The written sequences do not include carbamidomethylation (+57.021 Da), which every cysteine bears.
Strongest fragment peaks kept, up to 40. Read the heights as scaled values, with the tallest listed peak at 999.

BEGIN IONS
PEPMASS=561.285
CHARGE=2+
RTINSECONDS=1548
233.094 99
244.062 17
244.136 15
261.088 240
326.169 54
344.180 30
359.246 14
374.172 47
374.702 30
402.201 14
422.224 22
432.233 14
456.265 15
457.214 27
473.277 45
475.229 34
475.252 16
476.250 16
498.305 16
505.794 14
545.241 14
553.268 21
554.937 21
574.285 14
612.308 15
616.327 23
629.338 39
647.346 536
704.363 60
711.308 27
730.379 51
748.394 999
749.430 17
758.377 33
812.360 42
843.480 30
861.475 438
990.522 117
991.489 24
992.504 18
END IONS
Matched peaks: a2 233.094 | b2 261.088 | internal EIT-H2O 326.169 | internal EIT 344.180 | y3 359.246 | b3 374.172 | y7++ 374.702 | internal SSNL 402.201 | y4-NH3 456.265 | b4-H2O 457.214 | y4 473.277 | b4 475.229 | y6-H2O 629.338 | y6 647.346 | y7-H2O 730.379 | y7 748.394 | y8-H2O 843.480 | y8 861.475 | y9 990.522
Top hit: MEITSSNLAR [confident, 99%]
PTMs: none
Formula: C45H80N14O17S
Bonds covered: 6 of 9
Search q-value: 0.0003
Source protein: Nickel-responsive regulator NikR (CCNA_01902, A0A0H3C7P4)
Neutral mass: 1120.555 Da
Cleavage: one end was not made by the enzyme
Residues whose order the peaks leave open: L8-R10

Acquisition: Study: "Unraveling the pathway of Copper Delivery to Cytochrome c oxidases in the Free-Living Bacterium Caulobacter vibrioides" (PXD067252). The sample material stems from Caulobacter vibrioides NA1000. Sample conditions: strain: NA1000; material: whole cells. Proteolysis: trypsin. These spectra were measured on timsTOF Pro.